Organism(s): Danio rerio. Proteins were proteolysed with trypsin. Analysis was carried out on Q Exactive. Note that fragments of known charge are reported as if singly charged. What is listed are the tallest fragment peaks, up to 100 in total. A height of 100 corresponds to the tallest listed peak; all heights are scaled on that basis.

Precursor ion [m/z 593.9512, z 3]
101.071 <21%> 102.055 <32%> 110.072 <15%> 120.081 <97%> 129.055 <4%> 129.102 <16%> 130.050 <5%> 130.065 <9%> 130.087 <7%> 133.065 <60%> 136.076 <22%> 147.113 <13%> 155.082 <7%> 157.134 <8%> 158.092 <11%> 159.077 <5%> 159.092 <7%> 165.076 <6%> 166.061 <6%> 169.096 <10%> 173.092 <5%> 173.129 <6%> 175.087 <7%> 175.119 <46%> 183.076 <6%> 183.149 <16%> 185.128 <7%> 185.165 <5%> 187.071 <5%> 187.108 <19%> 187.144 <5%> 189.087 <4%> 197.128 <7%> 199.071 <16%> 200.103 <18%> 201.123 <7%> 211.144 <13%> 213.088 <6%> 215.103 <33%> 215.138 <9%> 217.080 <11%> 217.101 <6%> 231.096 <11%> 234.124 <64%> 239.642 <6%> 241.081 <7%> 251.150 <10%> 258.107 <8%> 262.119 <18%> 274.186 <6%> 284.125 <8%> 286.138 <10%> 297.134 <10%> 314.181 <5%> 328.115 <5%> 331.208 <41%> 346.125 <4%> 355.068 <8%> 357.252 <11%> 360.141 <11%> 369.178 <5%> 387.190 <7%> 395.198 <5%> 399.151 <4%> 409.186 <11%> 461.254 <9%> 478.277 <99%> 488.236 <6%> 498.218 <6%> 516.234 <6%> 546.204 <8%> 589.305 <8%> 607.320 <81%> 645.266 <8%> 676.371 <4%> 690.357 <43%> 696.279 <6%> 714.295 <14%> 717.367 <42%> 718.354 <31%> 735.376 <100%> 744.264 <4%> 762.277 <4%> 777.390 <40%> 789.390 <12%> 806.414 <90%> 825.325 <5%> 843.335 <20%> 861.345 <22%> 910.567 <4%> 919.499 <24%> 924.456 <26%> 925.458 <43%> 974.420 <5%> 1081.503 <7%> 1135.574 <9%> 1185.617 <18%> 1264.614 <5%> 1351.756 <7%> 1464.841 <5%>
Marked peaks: y1 = 175.119 | y2 = 274.186 | y3 = 331.208 | y4 = 478.277 | y4 2+ = 239.642 | y5 = 607.320 | y6 = 735.376 | y7 = 806.414 | y8 = 919.499 | y10 = 1135.574 | y11 = 1264.614 | b2 = 215.103 | b3 = 286.138 | b4 = 387.190 | b5 = 516.234 | b6 = 645.266 | b8 = 861.345 | y1-NH3 = 158.092 | y3-NH3 = 314.181 | y4-NH3 = 461.254 | y5-H2O = 589.305 | y6-H2O = 717.367 | y6-NH3 = 718.354 | y7-NH3 = 789.390 | y7-NH3 2+ = 395.198 | b4-H2O = 369.178 | b5-H2O = 498.218 | b7-H2O = 714.295 | b8-H2O = 843.335 | a2 = 187.108 | a5 = 488.236 | int(AT-H2O) = 155.082 | int(LA-CO) = 157.134 | int(DA-CO) = 159.077 | int(AT) = 173.092 | int(LA) = 185.128 | int(DA) = 187.071 | int(ES-CO) = 189.087 | int(ES-H2O) = 199.071 | int(AQ) = 200.103 | int(TE-H2O) = 213.088 | int(ES) = 217.080 | int(TE) = 231.096 | int(QE) = 258.107 | int(EES-H2O) = 328.115 | int(EES) = 346.125 | int(TEE) = 360.141 | immonium Q = 101.071 | immonium E = 102.055 | immonium F = 120.081
Peptide: VDATEESELAQEFGVR (prob. 99%)
Mods: none
Explained intensity: 62%
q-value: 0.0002
Protein match: Protein disulfide-isomerase (p4hb, A0A0R4IPV5)
Position in protein: 80-95
Taxon: Danio rerio
Measured neutral mass: 1778.832 Da